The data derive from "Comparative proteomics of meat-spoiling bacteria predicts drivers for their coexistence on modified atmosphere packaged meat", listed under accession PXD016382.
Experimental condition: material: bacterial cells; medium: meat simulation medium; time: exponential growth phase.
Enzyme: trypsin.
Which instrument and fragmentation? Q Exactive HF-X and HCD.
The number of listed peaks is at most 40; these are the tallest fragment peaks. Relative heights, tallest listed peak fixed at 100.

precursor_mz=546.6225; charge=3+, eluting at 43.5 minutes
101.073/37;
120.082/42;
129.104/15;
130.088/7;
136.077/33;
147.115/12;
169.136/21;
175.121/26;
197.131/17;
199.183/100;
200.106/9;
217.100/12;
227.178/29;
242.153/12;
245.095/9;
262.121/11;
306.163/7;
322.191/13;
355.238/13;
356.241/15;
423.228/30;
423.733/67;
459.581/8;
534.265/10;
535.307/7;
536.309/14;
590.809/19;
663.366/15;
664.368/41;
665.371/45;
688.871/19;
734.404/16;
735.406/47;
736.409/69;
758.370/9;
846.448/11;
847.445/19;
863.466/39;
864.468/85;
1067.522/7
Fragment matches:
175.121  y1
1067.522  y9
534.265  y9++
590.809  y10++
688.871  y12++
459.581  y12+++
262.121  b2
245.095  b2-NH3
120.082  Imm-F
Proposed sequence: FNPVLTADKTNFDR
Probability correct: 90%
Competing matches: none in contention
Elemental formula: C73H112N20O23 | Cleavages seen: 4 of 13 | From protein: Two-component system regulatory protein YycI (KII88_08470, A0AB35G157) | Location: 123-136 | Organism: Leuconostoc gelidum | Observed mass: 1636.846 Da | Order taken from the database: F1-N2, P3-V4, T6-D13